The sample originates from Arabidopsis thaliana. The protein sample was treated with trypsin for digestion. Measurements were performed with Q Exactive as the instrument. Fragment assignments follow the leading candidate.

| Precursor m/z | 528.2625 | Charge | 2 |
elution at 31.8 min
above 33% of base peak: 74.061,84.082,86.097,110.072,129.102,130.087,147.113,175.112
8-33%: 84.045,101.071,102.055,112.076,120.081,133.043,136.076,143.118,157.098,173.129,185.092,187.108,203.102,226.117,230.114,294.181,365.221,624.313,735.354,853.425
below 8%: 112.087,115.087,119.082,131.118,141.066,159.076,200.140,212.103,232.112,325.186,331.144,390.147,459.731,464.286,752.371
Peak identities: 74.061: a1, 84.045: immonium Q-NH3, 84.082: immonium K-NH3, 101.071: immonium Q, 120.081: immonium F, 129.102: y1-H2O, 130.087: y1-NH3, 133.043: immonium C(cam), 147.113: y1, 185.092: b2-H2O, 203.102: b2, 294.181: y2, 331.144: internal C[+57.0215]VA, 365.221: y3, 464.286: y4, 624.313: y5, 735.354: y6-NH3, 752.371: y6, 853.425: y7
Plausible peptides:
  TTTQC[+57.0215]VAFK	0.99
Mods: carbamidomethylation on C5
Theoretical neutral mass: 1054.5117 Da
Error: -1.2 ppm
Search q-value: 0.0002
Measured neutral mass: 1054.510 Da